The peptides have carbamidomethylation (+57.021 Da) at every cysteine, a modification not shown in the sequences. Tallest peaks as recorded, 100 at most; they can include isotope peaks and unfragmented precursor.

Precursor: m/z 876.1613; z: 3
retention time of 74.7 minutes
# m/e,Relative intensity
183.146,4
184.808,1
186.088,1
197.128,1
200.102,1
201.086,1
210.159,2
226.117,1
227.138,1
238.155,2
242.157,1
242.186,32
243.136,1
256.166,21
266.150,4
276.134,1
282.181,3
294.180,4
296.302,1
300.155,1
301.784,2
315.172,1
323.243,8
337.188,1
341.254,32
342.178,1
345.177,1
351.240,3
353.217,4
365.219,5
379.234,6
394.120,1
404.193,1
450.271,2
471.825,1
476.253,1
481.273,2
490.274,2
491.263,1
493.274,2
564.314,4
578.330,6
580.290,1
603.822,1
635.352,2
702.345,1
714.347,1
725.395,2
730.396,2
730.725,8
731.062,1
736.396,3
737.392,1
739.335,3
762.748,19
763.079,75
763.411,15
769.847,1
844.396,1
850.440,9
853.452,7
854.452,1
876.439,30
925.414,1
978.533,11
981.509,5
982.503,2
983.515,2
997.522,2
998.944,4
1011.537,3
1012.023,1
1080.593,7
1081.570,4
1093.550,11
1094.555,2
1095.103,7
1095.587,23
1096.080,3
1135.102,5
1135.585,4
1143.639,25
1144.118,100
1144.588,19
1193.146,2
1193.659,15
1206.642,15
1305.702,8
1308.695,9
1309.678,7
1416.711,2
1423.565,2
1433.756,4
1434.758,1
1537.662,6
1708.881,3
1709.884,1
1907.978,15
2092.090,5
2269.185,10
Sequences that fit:
#1 LKVPPAIAQFQQVLDKNTAAQAFK	very strong
Molecular formula: C121H196N32O33 | Monoisotopic mass: 2625.4643 Da | Matched intensity: 39% | Taxon: Sordaria macrospora | Measured neutral mass: 2625.462 Da
Fragment assignments: 242.186 b2, 256.166 AIA internal, 266.150 PPA internal, 282.181 PAI internal, 294.180 y2, 323.243 b3-H2O, 341.254 b3, 342.178 AAQA internal, 351.240 b7-H2O²⁺, 353.217 PAIA internal, 365.219 y3, 379.234 PPAI internal, 404.193 QFQ internal, 450.271 PPAIA internal, 476.253 y4-NH3, 481.273 PAIAQ internal, 493.274 y4, 564.314 y5, 578.330 PPAIAQ internal, 603.822 y11²⁺, 635.352 y6, 736.396 y7, 762.748 y21³⁺, 850.440 y8, 978.533 y9, 1093.550 y10, 1094.555 y10 13C, 1095.103 y20²⁺, 1135.102 y21-NH3²⁺, 1193.146 y22²⁺, 1206.642 y11, 1305.702 y12, 1433.756 y13, 1434.758 y13 13C, 1708.881 y15, 1709.884 y15 13C, 1907.978 y17, 2092.090 y19, 2269.185 y21-NH3

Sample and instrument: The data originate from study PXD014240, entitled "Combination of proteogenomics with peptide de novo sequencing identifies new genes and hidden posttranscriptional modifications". The sample analysed here came from Sordaria macrospora. The sample: strain: R19027 (wild type); genotype: wild type; genome: PRJNA391581; material: mycelium; time: 7 days; medium: BMM liquid medium; method: trypsin digestion, pH 8. enzyme=trypsin.